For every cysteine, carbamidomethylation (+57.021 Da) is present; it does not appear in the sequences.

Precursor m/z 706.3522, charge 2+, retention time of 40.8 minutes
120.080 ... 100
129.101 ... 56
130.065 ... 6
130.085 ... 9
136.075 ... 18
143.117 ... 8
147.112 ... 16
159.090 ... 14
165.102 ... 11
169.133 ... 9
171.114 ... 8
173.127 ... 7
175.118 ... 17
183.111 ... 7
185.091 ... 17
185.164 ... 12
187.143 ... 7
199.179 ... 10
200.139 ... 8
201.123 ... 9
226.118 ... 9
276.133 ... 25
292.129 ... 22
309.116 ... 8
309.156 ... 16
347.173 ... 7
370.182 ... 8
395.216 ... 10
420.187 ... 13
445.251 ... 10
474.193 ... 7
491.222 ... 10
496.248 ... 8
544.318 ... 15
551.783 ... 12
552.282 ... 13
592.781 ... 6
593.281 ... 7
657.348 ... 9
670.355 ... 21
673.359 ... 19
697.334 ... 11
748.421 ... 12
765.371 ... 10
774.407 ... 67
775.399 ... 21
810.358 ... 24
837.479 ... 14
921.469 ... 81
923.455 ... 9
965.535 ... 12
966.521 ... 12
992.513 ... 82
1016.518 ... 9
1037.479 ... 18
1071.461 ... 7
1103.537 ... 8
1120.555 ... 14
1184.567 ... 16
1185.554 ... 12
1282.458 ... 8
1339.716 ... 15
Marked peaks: y1 175.12, y4 445.25, y5 544.32, y6 673.36, y7 774.41, y8 921.47, y9 992.51, b3 292.13, b4 420.19, b5 491.22, y10-NH3 1103.54, y10-H2O(2+) 551.78, b5-NH3 474.19, internal FQ 276.13, Imm-F 120.08, y10-H2O(2+) M+1 552.28
Peptide call: SGFQAFTEVNGVR
Confidence in the match: near certain
Modified residues: none | Monoisotopic mass: 1410.6892 Da | Precursor mass error: +0.5 ppm | Intensity explained: 47% | Cleavages seen: 8 of 12 | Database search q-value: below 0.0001 | Protein match: Endocytosis protein RME-8 (rme-8, G5ED36) | Residues: 446-458 | Organism: Caenorhabditis elegans | Observed mass: 1410.690 Da | Stretches of unproven order: S1-F3, N10-V12

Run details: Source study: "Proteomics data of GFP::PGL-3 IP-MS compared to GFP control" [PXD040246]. Taxonomy: Caenorhabditis elegans. Experimental condition: material: embryos; treatment: heat stress (26 °C); extract: GFP-Trap immunoprecipitation. Protease used: trypsin. Mass spectrometer Orbitrap Exploris 480, fragmentation HCD.